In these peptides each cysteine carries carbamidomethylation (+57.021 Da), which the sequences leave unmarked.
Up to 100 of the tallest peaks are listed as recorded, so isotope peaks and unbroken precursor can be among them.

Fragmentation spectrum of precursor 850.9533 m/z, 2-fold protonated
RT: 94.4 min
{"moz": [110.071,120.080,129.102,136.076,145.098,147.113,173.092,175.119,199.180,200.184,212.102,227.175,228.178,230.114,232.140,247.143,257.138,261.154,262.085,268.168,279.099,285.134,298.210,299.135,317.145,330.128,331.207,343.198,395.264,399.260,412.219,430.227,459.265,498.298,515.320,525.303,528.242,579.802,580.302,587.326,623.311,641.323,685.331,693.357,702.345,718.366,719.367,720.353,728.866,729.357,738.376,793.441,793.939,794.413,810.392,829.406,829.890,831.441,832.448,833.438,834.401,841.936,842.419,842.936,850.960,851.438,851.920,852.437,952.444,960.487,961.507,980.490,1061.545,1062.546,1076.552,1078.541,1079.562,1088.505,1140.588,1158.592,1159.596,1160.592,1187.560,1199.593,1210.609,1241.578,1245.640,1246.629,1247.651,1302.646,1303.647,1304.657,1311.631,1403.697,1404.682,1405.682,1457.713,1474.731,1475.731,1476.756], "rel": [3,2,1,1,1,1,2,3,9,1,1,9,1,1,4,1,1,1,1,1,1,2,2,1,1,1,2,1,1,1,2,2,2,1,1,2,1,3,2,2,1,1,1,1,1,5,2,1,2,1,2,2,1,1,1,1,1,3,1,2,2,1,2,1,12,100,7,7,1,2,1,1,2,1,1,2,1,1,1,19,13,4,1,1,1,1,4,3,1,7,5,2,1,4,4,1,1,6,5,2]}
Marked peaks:
mz,ion
145.098,internal-AT-CO
173.092,internal-AT
175.119,y1
199.180,a2
200.184,a2 M+1
212.102,internal-ATG-H2O
227.175,b2
228.178,b2 M+1
230.114,internal-ATG
232.140,y2
298.210,b3
317.145,internal-ATGS
331.207,y3
343.198,internal-IATG
399.260,b4
459.265,y4
525.303,b6-H2O
579.802,y10++
580.302,y10++ M+1
587.326,y5
623.311,y11++
693.357,y13-H2O++
702.345,y13++
718.366,y6
719.367,y6 M+1
728.866,y14-H2O++
729.357,y14-NH3++
794.413,y15++
831.441,y7
832.448,y7 M+1
841.936,p-H2O++
960.487,y8
1061.545,y9
1062.546,y9 M+1
1140.588,y10-H2O
1158.592,y10
1159.596,y10 M+1
1160.592,y10 M+2
1245.640,y11
1302.646,y12
1303.647,y12 M+1
1304.657,y12 M+2
1403.697,y13
1457.713,y14-NH3
1474.731,y14
1475.731,y14 M+1
Call: LIATGSPTEIMQQVGR - very strong, 99%
PTMs: none
Calculated monoisotopic mass: 1699.8927 Da
Precursor mass error: -0.4 ppm
Matched intensity: 44%
Precursor neutral mass: 1699.892 Da
Residues whose order the peaks leave open: none

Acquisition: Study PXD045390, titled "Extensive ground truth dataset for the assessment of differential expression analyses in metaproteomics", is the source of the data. The proteins had been digested by trypsin. Acquisition details: instrument Orbitrap Exploris 480, fragmentation HCD.